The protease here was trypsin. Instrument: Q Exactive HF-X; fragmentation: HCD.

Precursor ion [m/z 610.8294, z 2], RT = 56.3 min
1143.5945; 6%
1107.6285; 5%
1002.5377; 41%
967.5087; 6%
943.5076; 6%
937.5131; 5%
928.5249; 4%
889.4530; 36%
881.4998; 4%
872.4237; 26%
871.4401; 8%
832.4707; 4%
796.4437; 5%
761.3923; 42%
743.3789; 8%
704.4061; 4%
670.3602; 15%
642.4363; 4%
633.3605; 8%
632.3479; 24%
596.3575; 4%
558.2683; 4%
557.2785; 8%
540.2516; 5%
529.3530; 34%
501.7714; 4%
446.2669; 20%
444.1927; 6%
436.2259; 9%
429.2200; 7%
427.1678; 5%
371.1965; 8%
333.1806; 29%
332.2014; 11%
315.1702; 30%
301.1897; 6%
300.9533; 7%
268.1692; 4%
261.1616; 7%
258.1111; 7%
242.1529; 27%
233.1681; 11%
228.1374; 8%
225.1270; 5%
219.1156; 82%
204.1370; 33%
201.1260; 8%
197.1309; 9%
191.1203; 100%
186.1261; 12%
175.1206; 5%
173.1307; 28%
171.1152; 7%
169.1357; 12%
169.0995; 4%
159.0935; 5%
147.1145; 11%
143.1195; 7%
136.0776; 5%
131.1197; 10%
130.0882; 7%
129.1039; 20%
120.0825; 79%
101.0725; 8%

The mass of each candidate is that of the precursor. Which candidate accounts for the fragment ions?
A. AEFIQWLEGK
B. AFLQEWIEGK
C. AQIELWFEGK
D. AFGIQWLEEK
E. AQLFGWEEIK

Answer: B, AFLQEWIEGK. Ion matches (b and y): 5 for A, 11 for B, 3 for C, 4 for D and 2 for E.

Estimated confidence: secure, 99%
Peak annotations:
mz,ion
191.1203,a2+
219.1156,b2+
120.0825,immonium F
761.3923,y6+
1002.5377,y8+
889.4530,y7+
204.1370,y2+
315.1702,y3-H2O+
333.1806,y3+
242.1529,internal LQ
872.4237,y7-NH3+
632.3479,y5+
446.2669,y4+
129.1039,y1-H2O+
186.1261,y2-H2O+
147.1145,y1+
332.2014,b3+
233.1681,internal FL-CO
436.2259,y7-H2O++
101.0725,immonium Q
557.2785,internal LQEW
371.1965,internal LQE
871.4401,b7-NH3+
743.3789,y6-H2O+
258.1111,internal QE
429.2200,internal EWI
130.0882,y1-NH3+
261.1616,internal FL
444.1927,internal QEW
159.0935,immonium W
501.7714,y8++
Probably co-isolated: KLLDYAQAGDNIGALLR/3 at m/z 611.02, with y1+ 175.1206, y5+ 529.3530, y6+ 642.4363, b6+ 704.4061, b7+ 832.4707